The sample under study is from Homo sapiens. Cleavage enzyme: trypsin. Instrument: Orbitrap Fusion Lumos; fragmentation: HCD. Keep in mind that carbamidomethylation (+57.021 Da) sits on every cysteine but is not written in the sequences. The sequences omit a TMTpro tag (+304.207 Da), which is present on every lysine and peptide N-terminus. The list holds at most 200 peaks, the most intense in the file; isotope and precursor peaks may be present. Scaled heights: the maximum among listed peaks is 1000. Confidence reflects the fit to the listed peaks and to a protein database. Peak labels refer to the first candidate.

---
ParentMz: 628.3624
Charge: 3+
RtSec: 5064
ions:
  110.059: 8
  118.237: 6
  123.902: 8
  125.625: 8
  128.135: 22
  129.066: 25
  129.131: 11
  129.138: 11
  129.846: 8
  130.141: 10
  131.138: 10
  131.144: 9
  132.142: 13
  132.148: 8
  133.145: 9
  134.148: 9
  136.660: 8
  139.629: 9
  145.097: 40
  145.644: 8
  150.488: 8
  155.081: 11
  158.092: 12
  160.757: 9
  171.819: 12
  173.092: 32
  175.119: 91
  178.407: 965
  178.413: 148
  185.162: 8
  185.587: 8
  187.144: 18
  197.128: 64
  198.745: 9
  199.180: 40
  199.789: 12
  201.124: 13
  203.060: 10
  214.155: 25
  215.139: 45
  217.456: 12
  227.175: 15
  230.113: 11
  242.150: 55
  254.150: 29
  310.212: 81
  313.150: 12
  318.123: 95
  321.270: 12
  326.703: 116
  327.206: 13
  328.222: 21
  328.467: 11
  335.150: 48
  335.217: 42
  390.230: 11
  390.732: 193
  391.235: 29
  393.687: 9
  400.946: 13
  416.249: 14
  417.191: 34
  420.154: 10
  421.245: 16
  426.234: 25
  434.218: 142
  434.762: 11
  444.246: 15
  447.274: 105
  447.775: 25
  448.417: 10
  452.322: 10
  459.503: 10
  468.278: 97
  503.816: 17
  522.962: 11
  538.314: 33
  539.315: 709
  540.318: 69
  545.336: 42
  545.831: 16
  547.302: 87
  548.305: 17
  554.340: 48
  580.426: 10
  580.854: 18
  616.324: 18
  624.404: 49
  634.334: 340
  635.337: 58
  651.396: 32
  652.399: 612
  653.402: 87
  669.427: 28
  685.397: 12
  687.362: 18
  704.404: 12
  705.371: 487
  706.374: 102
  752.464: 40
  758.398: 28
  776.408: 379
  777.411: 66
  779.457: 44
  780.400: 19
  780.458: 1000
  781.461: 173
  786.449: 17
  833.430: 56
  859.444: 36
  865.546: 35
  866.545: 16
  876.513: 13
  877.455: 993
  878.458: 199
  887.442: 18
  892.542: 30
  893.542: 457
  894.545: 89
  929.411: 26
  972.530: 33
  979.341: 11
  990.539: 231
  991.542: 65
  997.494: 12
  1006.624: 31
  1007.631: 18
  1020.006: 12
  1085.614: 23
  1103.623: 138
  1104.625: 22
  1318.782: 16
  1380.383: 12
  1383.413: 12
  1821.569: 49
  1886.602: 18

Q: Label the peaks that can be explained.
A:
780.46 → b4
877.46 → y8
539.32 → b2
652.40 → b3
705.37 → y6
893.54 → b5
776.41 → y7
634.33 → y5
990.54 → y9
878.46 → y8 isotope
781.46 → b4 isotope
434.22 → y3
1103.62 → y10
706.37 → y6 isotope
468.28 → b1
318.12 → y2-17
175.12 → y1
894.55 → b5 isotope
547.30 → y4
653.40 → b3 isotope
310.21 → LIT-18 internal
540.32 → b2 isotope
777.41 → y7 isotope
991.54 → y9 isotope
197.13 → IT-18 internal
635.34 → y5 isotope
242.15 → IQ internal
624.40 → a3
335.15 → y2
215.14 → IT internal
752.46 → a4
199.18 → LI-28 internal
145.10 → TA-28 internal
859.44 → y8-18
865.55 → a5
417.19 → y3-17
972.53 → y9-18
173.09 → TA internal
1006.62 → b6
758.40 → y7-18
214.16 → IQ-28 internal
1085.61 → y10-18
128.14 → reporter
1104.63 → y10 isotope
328.22 → LIT internal
187.14 → IT-28 internal
616.32 → y5-18
1007.63 → b6 isotope
687.36 → y6-18
548.31 → y4 isotope
866.55 → a5 isotope
227.18 → LI internal
201.12 → SL internal
132.14 → reporter
876.51 → b5-17
158.09 → y1-17
129.14 → reporter
129.13 → reporter
155.08 → TA-18 internal
230.11 → AAS internal
131.14 → reporter
130.14 → reporter
131.14 → reporter
133.15 → reporter
134.15 → reporter
132.15 → reporter

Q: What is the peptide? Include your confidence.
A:
* YAIQLITAASLVCR (0.99)

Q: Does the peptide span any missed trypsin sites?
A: Zero missed sites.

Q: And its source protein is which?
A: RuvB-like 2 (RUVBL2, Q9Y230), residues 401 to 414.

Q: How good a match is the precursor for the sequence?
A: Error -0.9 ppm vs. calculated m/z 628.3630.